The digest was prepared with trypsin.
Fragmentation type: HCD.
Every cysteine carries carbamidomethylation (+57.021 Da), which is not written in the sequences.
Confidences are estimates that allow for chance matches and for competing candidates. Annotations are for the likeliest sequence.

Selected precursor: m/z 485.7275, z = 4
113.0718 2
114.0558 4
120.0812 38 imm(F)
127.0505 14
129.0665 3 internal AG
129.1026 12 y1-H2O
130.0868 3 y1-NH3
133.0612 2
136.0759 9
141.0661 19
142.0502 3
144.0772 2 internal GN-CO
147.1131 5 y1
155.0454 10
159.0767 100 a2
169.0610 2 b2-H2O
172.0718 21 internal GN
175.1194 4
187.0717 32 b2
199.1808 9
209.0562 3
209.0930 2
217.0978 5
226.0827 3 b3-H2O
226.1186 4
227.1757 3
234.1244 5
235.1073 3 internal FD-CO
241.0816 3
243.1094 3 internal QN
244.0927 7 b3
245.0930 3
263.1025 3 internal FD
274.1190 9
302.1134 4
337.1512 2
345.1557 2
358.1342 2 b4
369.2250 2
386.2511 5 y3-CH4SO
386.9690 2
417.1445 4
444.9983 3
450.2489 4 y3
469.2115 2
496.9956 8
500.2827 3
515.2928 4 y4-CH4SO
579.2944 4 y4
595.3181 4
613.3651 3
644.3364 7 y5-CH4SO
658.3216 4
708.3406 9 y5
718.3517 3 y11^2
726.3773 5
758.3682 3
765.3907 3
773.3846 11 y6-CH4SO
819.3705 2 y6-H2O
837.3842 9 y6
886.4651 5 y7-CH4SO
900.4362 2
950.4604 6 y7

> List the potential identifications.
DAGNFDQNKLEEEM(ox)RK, 99%

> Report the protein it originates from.
Probable ATP-dependent RNA helicase DDX46 (DDX46, Q7L014), residues 147 to 162.

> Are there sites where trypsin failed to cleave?
The peptide has 2, after K9 and R15.

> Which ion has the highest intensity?
Assignment for m/z 159.0767: a2, i.e. the first 2 residues (DA), charge 1+, minus CO.